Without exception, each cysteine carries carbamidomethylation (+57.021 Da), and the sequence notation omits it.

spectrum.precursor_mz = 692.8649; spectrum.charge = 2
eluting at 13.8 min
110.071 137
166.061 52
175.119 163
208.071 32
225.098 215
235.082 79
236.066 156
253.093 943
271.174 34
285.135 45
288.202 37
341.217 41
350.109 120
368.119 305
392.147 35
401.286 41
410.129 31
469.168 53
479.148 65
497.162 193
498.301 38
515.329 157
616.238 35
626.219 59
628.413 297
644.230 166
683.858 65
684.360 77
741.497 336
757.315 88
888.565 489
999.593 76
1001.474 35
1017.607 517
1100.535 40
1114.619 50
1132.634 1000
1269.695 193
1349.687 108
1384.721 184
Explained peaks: immonium H = 110.071; y1 = 175.119; a2 = 225.098; b2-H2O = 235.082; b2 = 253.093; y2-NH3 = 271.174; y2 = 288.202; int. IIN = 341.217; b3-H2O = 350.109; b3 = 368.119; int. DEF = 392.147; y3 = 401.286; a4 = 469.168; b4-H2O = 479.148; b4 = 497.162; y4-NH3 = 498.301; y4 = 515.329; a5 = 616.238; b5-H2O = 626.219; y5 = 628.413; b5 = 644.230; p-H2O++ = 683.858; p-H2O++ M+1 = 684.360; y6 = 741.497; b6 = 757.315; y7 = 888.565; y8-H2O = 999.593; y8 = 1017.607; y9-H2O = 1114.619; y9 = 1132.634; y10 = 1269.695; p = 1384.721
Interpretation: DHDEFIINLIR
Match confidence: 99%
Modifications: none
Chemical formula: C62H97N17O19
Theoretical neutral mass: 1383.7147 Da
Precursor error: +0.4 ppm
Intensity explained: 93%
Measured neutral mass: 1383.715 Da

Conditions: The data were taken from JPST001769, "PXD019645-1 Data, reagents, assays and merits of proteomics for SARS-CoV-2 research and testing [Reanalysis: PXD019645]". Enzymatic digestion was performed using trypsin. Note that the instrument was Orbitrap Fusion Lumos.